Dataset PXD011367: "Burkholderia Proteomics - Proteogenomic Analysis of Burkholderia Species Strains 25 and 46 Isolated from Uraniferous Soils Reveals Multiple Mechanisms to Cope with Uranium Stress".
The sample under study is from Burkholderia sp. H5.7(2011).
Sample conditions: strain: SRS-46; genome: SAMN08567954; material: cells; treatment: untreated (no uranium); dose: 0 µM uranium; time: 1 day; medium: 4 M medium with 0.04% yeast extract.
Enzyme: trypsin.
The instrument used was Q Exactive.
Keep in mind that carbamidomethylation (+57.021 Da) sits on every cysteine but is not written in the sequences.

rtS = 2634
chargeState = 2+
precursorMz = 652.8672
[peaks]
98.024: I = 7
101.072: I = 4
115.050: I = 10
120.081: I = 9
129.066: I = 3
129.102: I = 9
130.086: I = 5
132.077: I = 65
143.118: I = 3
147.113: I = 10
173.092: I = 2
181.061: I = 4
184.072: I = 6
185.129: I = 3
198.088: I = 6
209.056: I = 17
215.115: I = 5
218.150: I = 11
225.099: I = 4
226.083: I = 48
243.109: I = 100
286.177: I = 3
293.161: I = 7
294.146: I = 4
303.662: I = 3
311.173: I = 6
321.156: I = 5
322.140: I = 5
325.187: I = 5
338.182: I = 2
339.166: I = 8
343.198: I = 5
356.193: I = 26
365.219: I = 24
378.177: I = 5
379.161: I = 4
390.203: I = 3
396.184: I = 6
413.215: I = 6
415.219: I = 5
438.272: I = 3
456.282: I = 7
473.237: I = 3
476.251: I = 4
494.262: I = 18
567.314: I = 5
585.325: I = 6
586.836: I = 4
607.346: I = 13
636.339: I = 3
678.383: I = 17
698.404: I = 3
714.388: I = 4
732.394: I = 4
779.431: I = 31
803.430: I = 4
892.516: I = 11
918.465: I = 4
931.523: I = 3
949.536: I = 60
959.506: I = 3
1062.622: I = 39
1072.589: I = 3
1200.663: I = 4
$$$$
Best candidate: NQLGITALEFAK (near certain, 99%)
Mods: none; Calculated mass: 1303.7136 Da; Error: +4.8 ppm; Matched intensity: 70%; Neutral mass: 1303.720 Da; Order not fixed by the main ion series: N1-Q2
Annotated peaks:
- imm Q, 101.07
- imm F, 120.08
- y1-H2O, 129.10
- y1-NH3, 130.09
- y1, 147.11
- internal TA, 173.09
- internal AL, 185.13
- a2, 215.12
- y2, 218.15
- b2-H2O, 225.10
- b2-NH3, 226.08
- b2, 243.11
- internal ITA, 286.18
- b3-H2O, 338.18
- b3-NH3, 339.17
- internal GITA, 343.20
- b3, 356.19
- y3, 365.22
- internal LEF, 390.20
- b4-NH3, 396.18
- b4, 413.22
- internal TALE, 415.22
- y4-H2O, 476.25
- y4, 494.26
- y11-H2O++, 586.84
- y5, 607.35
- y6, 678.38
- y7, 779.43
- y8, 892.52
- y9-H2O, 931.52
- y9, 949.54
- y10, 1062.62